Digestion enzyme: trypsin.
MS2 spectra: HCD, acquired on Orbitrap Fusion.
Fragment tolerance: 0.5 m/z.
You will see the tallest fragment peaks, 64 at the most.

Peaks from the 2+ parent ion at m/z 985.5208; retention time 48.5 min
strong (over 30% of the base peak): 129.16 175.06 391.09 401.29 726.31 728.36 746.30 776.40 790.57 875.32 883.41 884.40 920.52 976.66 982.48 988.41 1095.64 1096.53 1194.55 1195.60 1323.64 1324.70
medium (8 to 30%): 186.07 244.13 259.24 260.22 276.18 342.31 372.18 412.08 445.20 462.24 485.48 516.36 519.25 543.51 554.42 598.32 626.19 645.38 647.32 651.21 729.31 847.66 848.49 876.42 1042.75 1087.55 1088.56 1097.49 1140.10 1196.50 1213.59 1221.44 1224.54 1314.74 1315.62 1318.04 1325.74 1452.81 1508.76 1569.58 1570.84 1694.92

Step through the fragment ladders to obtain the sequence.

For the precursor at m/z 985.5208 in charge state 2+, the neutral mass is 1969.027 Da.

y series, C-terminal end first, starting from the mass of water plus a proton (19.018):
y1 175.06: +156.04 = R
y3 401.29: +226.23 = possibly E + P, or L/I + L/I (order not shown)
y4 516.36: +115.07 = D
y5 645.38: +129.02 = E
y6 746.30: +100.92 = T
y7 883.41: +137.11 = H
y8 982.48: +99.07 = V
y9 1095.64: +113.16 = L/I
y10 1194.55: +98.91 = V
y11 1323.64: +129.09 = E
y13 1508.76: +185.12 = possibly A + N, or G + K/Q (order not shown)
y ion 1694.92: +186.16 = possibly W, or A + D, or E + G, or S + V (order not shown)
Difference between MH+ and the last y ion: 275.11 = possibly F + K/Q, or K/Q + M(+15.99) (order not shown)

b ions, from the N-terminus, starting at a proton (1.007):
b2 276.18: +275.17 = possibly F + K/Q, or K/Q + M(+15.99) (order not shown)
b3 391.09: +114.91 = D
b4 462.24: +71.15 = A
b5 519.25: +57.01 = G
b6 647.32: +128.07 = K/Q
b7 776.40: +129.08 = E
b8 875.32: +98.92 = V
b9 988.41: +113.09 = L/I
b10 1087.55: +99.14 = V
b11 1224.54: +136.99 = H
b ion 1569.58: +345.04 = residues left unassigned
MH+ minus water minus the last b ion: 382.44 = residues left unassigned

These steps get as far as <275.17>DAG(K/Q)EVLVHTED<226.23>R, leaving the gaps open. Mass does not tell L from I, so L stands for either.

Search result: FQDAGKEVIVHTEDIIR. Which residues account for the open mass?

The gap of 275.17 is FQ, calculated 275.127.
The gap of 226.23 is II, calculated 226.168.
Peptide mass: 1969.027 Da (calculated).

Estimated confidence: firm, 99%
What each peak is:
| m/z | ion |
|---|---|
| 175.06 | y1 |
| 401.29 | y3 |
| 516.36 | y4 |
| 645.38 | y5 |
| 746.30 | y6 |
| 883.41 | y7 |
| 982.48 | y8 |
| 1095.64 | y9 |
| 1194.55 | y10 |
| 598.32 | y10++ |
| 1323.64 | y11 |
| 726.31 | y12++ |
| 1508.76 | y13 |
| 790.57 | y14++ |
| 1694.92 | y15 |
| 276.18 | b2 |
| 391.09 | b3 |
| 462.24 | b4 |
| 519.25 | b5 |
| 647.32 | b6 |
| 776.40 | b7 |
| 875.32 | b8 |
| 988.41 | b9 |
| 1087.55 | b10 |
| 1224.54 | b11 |
| 1569.58 | b14 |
| 445.20 | b4-NH3 |
| 728.36 | y6-H2O or b13++ |
| 976.66 | p-H2O++ |
| 876.42 | b8 isotope |
| 884.40 | y7 isotope |
| 1096.53 | y9 isotope |
| 1195.60 | y10 isotope |
| 1324.70 | y11 isotope |